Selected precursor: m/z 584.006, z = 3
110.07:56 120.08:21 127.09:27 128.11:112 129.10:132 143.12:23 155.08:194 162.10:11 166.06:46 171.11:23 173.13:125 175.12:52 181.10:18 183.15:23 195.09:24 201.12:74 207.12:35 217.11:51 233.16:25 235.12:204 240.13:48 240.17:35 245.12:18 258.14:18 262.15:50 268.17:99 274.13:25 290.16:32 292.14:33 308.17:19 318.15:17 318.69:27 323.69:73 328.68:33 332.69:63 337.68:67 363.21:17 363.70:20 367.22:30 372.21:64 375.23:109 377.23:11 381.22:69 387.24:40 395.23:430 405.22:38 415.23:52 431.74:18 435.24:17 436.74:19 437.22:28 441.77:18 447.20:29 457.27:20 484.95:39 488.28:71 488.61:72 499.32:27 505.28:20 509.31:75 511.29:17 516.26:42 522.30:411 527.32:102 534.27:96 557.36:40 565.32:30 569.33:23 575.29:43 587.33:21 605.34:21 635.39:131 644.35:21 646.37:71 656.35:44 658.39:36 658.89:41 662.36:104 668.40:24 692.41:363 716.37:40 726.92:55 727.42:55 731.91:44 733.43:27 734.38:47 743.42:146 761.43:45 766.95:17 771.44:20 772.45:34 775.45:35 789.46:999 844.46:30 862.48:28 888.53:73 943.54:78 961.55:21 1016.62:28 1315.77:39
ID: VTPHGLEKVPGIFISR (firm)
PTMs: none; Molecular formula: C81H132N22O21; Monoisotopic mass: 1748.9937 Da; Precursor neutral mass: 1748.996 Da; Residues whose order the peaks leave open: V1-T2, G5-L6
Ion assignments: 175.12 y1; 262.15 y2; 375.23 y3; 522.30 y4; 635.39 y5; 692.41 y6; 789.46 y7; 395.23 y7 2+; 888.53 y8; 1016.62 y9; 1315.77 y12; 658.39 y12 2+; 726.92 y13 2+; 484.95 y13 3+; 775.45 y14 2+; 201.12 b2; 435.24 b4; 605.34 b6; 734.38 b7; 862.48 b8; 431.74 b8 2+; 961.55 b9; 245.12 y2-NH3; 505.28 y4-NH3; 771.44 y7-H2O; 587.33 b6-H2O; 716.37 b7-H2O; 844.46 b8-H2O; 943.54 b9-H2O; 173.13 a2; 127.09 int(PG-CO); 143.12 int(GL-CO); 155.08 int(PG); 171.11 int(GL); 195.09 int(HG); 207.12 int(PH-CO); 235.12 int(PH); 240.13 int(EK-H2O); 258.14 int(EK); 268.17 int(PGI); 292.14 int(PHG); 308.17 int(HGL); 405.22 int(PHGL); 415.23 int(PGIF); 437.22 int(HGLE); 534.27 int(PHGLE); 662.36 int(PHGLEK); 110.07 imm. H; 120.08 imm. F; 658.89 y12 2+ isotope; 727.42 y13 2+ isotope

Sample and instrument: Derived from Homo sapiens. Cleaved with trypsin. The peptide ions were fragmented by HCD.